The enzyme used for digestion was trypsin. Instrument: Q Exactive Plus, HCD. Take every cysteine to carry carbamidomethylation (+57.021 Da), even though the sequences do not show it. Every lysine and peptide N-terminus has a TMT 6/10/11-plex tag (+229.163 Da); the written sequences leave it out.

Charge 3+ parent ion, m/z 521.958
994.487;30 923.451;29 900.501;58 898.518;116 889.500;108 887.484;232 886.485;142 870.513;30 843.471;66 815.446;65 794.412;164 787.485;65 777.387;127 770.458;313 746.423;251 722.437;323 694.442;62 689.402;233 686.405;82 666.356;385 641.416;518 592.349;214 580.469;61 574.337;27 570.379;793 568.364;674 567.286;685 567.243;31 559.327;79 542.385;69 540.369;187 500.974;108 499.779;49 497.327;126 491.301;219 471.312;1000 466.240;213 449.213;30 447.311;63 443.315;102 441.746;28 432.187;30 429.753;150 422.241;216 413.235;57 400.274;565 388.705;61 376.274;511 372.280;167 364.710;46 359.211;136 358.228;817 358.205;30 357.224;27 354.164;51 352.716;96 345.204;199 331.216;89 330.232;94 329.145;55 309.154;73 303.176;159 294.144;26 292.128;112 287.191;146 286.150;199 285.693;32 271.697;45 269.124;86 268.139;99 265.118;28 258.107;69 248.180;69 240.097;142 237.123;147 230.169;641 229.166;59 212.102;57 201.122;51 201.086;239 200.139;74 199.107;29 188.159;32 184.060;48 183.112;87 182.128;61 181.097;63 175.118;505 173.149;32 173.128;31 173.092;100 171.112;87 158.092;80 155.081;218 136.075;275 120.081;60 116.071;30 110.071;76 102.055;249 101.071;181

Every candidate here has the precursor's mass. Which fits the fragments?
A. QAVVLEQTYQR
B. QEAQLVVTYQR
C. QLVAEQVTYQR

C, which is QLVAEQVTYQR. Counting the matched b and y ions gives 5 for A, 7 for B and 14 for C.

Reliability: 99%
Fragment ions:
* 101.071 = imm. Q
* 102.055 = imm. E
* 136.075 = imm. Y
* 158.092 = y1-17
* 171.112 = int VA
* 173.092 = int AE-28
* 173.128 = int VT-28
* 175.118 = y1
* 183.112 = int VT-18
* 201.086 = int AE
* 201.122 = int VT
* 230.169 = cleaved tag
* 237.123 = int TY-28
* 240.097 = int EQ-18
* 258.107 = int EQ
* 265.118 = int TY
* 286.150 = y2-17
* 292.128 = int YQ
* 303.176 = y2
* 329.145 = int AEQ
* 330.232 = a1
* 358.228 = b1
* 388.705 = y6-18^2
* 413.235 = int LVAE
* 443.315 = a2
* 449.213 = y3-17
* 466.240 = y3
* 471.312 = b2
* 542.385 = a3
* 567.286 = y4
* 570.379 = b3
* 641.416 = b4
* 666.356 = y5
* 770.458 = b5
* 777.387 = y6-17
* 794.412 = y6
* 898.518 = b6
* 923.451 = y7
* 994.487 = y8